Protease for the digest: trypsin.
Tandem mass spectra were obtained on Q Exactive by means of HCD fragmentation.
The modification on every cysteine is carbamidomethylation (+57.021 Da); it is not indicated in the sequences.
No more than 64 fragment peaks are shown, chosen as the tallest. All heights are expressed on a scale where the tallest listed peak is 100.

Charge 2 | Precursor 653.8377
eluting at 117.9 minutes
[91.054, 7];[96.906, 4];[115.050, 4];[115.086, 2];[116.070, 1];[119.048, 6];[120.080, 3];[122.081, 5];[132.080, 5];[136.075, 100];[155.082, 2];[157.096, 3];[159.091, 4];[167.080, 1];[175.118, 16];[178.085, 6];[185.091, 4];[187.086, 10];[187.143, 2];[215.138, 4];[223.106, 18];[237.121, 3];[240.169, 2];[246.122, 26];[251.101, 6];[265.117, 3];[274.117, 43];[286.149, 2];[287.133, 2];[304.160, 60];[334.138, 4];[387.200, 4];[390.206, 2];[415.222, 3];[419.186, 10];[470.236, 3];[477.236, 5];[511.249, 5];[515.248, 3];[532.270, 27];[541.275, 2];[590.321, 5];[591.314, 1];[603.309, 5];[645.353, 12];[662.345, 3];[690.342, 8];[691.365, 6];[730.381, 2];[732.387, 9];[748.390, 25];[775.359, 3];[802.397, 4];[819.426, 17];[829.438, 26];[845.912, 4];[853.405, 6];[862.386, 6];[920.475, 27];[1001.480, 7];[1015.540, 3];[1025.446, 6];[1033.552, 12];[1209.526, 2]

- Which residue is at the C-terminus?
  The residue is arginine (R).

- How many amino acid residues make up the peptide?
  The peptide is 12 residues long.

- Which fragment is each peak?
  175.118 y1+
390.206 y3+
477.236 y4+
590.321 y5+
691.365 y6+
748.390 y7+
819.426 y8+
920.475 y9+
1033.552 y10+
274.117 b2+
387.200 b3+
730.381 y7-H2O+
802.397 y8-NH3+
1015.540 y10-H2O+
470.236 b4-H2O+
541.275 b5-H2O+
246.122 a2+
159.091 W immonium

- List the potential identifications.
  {"SWLTAGTLSNTR": "high, 90%"}

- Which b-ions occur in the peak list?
  b2 and b3.

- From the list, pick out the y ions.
  y1, y3, y4, y5, y6, y7, y8, y9 and y10.